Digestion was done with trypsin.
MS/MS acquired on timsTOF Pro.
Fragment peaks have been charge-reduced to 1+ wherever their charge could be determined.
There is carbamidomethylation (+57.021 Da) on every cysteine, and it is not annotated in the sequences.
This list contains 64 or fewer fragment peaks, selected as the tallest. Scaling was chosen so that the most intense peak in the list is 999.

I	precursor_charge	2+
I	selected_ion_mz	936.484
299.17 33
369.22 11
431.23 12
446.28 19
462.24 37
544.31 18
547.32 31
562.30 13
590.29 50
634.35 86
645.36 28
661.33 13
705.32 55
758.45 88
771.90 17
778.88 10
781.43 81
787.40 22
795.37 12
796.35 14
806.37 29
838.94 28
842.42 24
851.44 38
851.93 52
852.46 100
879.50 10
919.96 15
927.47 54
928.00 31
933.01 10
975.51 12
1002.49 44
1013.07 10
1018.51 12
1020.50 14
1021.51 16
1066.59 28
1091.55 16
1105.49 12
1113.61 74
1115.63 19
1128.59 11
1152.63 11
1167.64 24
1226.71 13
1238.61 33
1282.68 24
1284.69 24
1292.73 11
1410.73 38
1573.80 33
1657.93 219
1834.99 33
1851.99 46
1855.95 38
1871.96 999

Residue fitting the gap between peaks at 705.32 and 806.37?
The observed gap, 101.05, agrees with the residue mass of threonine (T), 101.05.

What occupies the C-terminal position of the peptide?
K, lysine.

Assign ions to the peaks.
- 446.28: y3 +WLK
- 547.32: y4 +T
- 634.35: y5 +S
- 781.43: y6 +F
- 852.46: y7 +A
- 1066.59: y8 +K(+86.04)
- 1167.64: y9 +T
- 1282.68: y10 +D
- 1410.73: y11 +Q
- 1573.80: y12 +Y
- 787.40: y12++
- 851.44: y13++ +Q
- 299.17: b3 +GLQ
- 462.24: b4 +Y
- 590.29: b5 +Q
- 705.32: b6 +D
- 806.37: b7 +T
- 1020.50: b8 +K(+86.04)
- 1091.55: b9 +A
- 1238.61: b10 +F
- 778.88: y12-NH3++
- 842.42: y13-H2O++
- 1002.49: b8-H2O
- 562.30: a5
- 927.47: parent-H2O++
- 1871.96: parent
- 1021.51: b8 M+1

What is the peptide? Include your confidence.
GLQYQDTK(+86.04)AFSTWLK
Confidence in the match: probable

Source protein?
Moesin (Msn, P26041), residues 46 to 60.